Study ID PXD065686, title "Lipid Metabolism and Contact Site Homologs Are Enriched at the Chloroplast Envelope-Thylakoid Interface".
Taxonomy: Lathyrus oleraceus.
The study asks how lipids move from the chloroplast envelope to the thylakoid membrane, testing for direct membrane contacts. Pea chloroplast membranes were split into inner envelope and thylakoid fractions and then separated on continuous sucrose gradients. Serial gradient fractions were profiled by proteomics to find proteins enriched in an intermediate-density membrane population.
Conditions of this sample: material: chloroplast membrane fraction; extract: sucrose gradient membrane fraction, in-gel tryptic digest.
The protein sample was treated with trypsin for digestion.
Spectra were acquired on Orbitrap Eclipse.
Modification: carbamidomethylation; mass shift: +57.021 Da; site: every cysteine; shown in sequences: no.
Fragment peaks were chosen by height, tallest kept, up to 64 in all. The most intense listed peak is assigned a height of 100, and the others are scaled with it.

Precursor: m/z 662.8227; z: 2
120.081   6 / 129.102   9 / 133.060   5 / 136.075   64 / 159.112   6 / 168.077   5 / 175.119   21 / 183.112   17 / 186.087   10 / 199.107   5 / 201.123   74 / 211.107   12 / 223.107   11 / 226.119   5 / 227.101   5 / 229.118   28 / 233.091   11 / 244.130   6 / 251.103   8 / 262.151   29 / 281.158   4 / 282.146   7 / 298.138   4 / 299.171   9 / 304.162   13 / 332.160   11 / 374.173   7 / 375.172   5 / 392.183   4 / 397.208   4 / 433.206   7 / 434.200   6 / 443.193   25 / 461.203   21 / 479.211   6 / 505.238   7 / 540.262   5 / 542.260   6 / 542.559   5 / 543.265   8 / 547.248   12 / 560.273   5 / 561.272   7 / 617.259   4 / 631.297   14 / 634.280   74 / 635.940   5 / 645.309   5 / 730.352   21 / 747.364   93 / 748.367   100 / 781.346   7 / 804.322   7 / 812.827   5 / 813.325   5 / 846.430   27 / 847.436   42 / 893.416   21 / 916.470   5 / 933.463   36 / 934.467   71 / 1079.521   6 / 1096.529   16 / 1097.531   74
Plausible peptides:
* EVYSVLSNEER - 99%
Modifications: none
Molecular formula: C56H89N15O22
Backbone bonds with an ion: 9 of 10
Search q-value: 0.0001
Protein match: J domain-containing protein (KIW84_076178, A0A9D4VXD5)
Neutral mass: 1323.631 Da
Identified fragments: 747.364 is y6; 201.123 is a2; 634.280 is y5; 136.075 is immonium Y; 933.463 is y8; 229.118 is b2; 846.430 is y7; 461.203 is b4-H2O; 175.119 is y1; 1096.529 is y9; 304.162 is y2; 211.107 is b2-H2O; 547.248 is y4; 223.107 is YS-CO internal; 233.091 is YS-H2O internal; 251.103 is YS internal; 433.206 is y3; 374.173 is b3-H2O; 479.211 is b4; 540.262 is y9-NH3^2; 560.273 is b5-H2O; 617.259 is y5-NH3; 392.183 is b3